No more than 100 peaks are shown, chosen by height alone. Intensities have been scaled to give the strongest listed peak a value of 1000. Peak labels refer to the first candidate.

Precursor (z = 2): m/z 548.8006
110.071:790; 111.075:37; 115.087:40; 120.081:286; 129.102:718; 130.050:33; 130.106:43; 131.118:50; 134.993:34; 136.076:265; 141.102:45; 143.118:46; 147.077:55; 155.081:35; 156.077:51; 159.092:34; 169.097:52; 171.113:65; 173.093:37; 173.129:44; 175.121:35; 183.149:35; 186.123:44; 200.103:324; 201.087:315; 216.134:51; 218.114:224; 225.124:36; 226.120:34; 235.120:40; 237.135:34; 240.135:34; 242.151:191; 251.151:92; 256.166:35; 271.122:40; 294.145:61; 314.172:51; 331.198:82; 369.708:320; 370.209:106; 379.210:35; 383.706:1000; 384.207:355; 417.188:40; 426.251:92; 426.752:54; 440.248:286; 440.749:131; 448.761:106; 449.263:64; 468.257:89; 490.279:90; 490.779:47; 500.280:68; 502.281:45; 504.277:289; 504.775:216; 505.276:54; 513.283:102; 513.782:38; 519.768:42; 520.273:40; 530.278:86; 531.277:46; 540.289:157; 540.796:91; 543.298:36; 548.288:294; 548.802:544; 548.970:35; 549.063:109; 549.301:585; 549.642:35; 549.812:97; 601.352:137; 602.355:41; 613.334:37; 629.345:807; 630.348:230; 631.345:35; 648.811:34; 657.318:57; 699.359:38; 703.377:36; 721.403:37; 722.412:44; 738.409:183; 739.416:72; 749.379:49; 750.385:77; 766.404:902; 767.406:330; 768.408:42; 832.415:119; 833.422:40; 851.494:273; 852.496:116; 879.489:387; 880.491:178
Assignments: 218.114 y2 +QA, 331.198 y3 +I, 468.257 y4 +H, 417.188 b3 +MRE, 530.278 b4 +I, 629.345 b5 +V, 766.404 b6 +H, 383.706 b6^2+, 879.489 b7 +I, 440.248 b7^2+, 504.277 b8^2+ +Q, 200.103 y2-18, 201.087 y2-17, 314.172 y3-17, 226.120 y4-17^2+, 271.122 b2-17, 749.379 b6-17, 502.281 a4, 601.352 a5, 738.409 a6, 851.494 a7, 540.289 precursor-17^2+, 548.802 precursor^2+, 237.135 int(VH), 242.151 int(IQ), 251.151 int(HI), 379.210 int(HIQ), 110.071 Imm-H, 111.075 Imm-H isotope, 384.207 b6^2+ isotope, 440.749 b7^2+ isotope, 504.775 b8^2+ isotope, 505.276 b8^2+ 2nd isotope, 531.277 b4 isotope, 540.796 precursor-17^2+ isotope, 549.301 precursor^2+ isotope, 602.355 a5 isotope, 630.348 b5 isotope, 631.345 b5 2nd isotope, 739.416 a6 isotope, 767.406 b6 isotope, 768.408 b6 2nd isotope, 852.496 a7 isotope, 880.491 b7 isotope
Candidate: MREIVHIQA
Est. probability: 50%
Competing matches: MREIVHLQA (confidence 50%)
These differ only by I and L, which have the same mass.

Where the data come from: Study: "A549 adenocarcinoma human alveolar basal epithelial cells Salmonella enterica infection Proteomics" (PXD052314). The study covers Escherichia coli and Homo sapiens. The sample: strain: A549; material: cells. The workflow contained no protease digestion step. Instrument: Orbitrap Exploris 480 (fragmentation by HCD).